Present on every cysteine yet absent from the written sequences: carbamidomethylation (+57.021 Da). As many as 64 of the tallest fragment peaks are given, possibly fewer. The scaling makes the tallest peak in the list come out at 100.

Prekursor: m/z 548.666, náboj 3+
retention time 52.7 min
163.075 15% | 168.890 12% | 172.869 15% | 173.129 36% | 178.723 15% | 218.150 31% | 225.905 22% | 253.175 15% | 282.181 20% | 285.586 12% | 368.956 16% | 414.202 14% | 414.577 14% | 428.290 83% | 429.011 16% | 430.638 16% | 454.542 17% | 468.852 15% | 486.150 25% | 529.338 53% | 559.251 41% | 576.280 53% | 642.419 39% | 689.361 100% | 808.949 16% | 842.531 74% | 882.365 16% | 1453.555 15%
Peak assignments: 218.150 -> y2 | 282.181 -> int. PIA | 414.202 -> int. ADNI | 428.290 -> y4 | 529.338 -> y5 | 559.251 -> b5-NH3 | 576.280 -> b5 | 642.419 -> y6 | 689.361 -> b6 | 842.531 -> y8
Top candidate: KFADNILSLLTPIAK (prob. 99%)
PTMs: none
Formula: C77H130N18O21
Share of listed intensity explained: 62%
Observed mass: 1642.976 Da
Residues whose order the peaks leave open: K1-N5, S8-L9, P12-I13, A14-K15

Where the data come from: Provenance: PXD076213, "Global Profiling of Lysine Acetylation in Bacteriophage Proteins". The proteins were cleaved with trypsin. Fragmentation: HCD; instrument: Q Exactive HF.